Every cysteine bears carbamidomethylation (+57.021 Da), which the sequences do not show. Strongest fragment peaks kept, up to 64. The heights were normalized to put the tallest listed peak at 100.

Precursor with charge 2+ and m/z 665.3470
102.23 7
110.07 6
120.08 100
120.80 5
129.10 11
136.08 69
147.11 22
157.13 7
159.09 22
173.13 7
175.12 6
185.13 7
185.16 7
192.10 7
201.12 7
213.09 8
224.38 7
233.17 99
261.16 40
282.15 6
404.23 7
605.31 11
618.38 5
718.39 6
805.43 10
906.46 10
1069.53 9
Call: IFYTSISNWAK
Conf.: firm
Mods: none; Formula: C64H92N14O17; Theoretical neutral mass: 1328.6765 Da; Share of listed intensity explained: 83%; Backbone bonds with an ion: 7 of 10; Taxon: Sordaria macrospora; Precursor neutral mass: 1328.679 Da; Residues the ladder does not order: I1-F2, S7-N8, W9-A10
Peak annotations:
m/z 120.08: imm F
m/z 233.17: a2
m/z 136.08: imm Y
m/z 261.16: b2
m/z 159.09: imm W
m/z 147.11: y1
m/z 605.31: y5
m/z 129.10: y1-H2O
m/z 805.43: y7
m/z 906.46: y8
m/z 1069.53: y9
m/z 201.12: y2-NH3
m/z 404.23: y3
m/z 718.39: y6

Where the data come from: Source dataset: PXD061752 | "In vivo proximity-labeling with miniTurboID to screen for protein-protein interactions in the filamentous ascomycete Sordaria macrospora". The sample derives from Sordaria macrospora. The sample: material: mycelium, biotin affinity-enriched proteins; medium: Biomalt maize medium. Cleavage enzyme: trypsin. Instrument for these spectra: Q Exactive HF. Where isotope peaks gave a fragment's charge, it was converted to its singly charged m/z.